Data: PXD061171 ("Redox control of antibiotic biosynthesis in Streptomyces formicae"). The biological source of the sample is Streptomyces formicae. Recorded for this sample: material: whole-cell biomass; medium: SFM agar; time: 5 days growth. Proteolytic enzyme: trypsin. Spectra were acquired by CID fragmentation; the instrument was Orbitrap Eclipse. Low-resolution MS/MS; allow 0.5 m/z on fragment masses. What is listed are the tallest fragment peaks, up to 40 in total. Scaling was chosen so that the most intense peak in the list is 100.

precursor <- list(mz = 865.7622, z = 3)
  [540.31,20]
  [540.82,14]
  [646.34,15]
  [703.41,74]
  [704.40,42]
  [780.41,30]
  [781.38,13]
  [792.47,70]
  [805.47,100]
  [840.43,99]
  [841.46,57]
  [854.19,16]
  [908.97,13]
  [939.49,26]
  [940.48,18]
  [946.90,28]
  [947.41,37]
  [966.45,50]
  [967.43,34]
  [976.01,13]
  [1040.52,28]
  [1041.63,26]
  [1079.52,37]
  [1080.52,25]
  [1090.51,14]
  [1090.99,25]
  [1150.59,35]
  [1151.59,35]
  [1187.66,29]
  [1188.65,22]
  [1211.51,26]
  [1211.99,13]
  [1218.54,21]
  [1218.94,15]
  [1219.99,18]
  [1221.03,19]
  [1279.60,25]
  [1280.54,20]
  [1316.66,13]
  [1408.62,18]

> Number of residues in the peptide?
It has 21 residues.

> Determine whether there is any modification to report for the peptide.
Yep: a TMTpro tag on the N-terminus and carbamidomethylation on C1.

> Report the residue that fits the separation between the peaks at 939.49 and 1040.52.
A residue mass of 101.05, that of threonine (T), matches the observed gap of 101.03.

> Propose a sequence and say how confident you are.
[+304.2071]-C[+57.0215]SLDGELAEEFTVHGTEGALR
Confidence: very high
Other candidates: nothing close

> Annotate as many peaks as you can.
b7++ = 540.31 | y6+ = 646.34 | y7+ = 703.41 | y7+ M+1 = 704.40 | b4+ = 780.41 | b4+ M+1 = 781.38 | y8+ = 840.43 | y8+ M+1 = 841.46 | y9+ = 939.49 | y9+ M+1 = 940.48 | b14++ = 947.41 | b6+ = 966.45 | b6+ M+1 = 967.43 | y10+ = 1040.52 | b7+ = 1079.52 | b7+ M+1 = 1080.52 | b17++ = 1090.99 | b8+ = 1150.59 | y11+ = 1187.66 | y11+ M+1 = 1188.65 | b20++ = 1211.51 | b9+ = 1279.60 | b9+ M+1 = 1280.54 | y12+ = 1316.66 | b10+ = 1408.62

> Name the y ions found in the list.
y6, y7, y8, y9, y10, y11 and y12.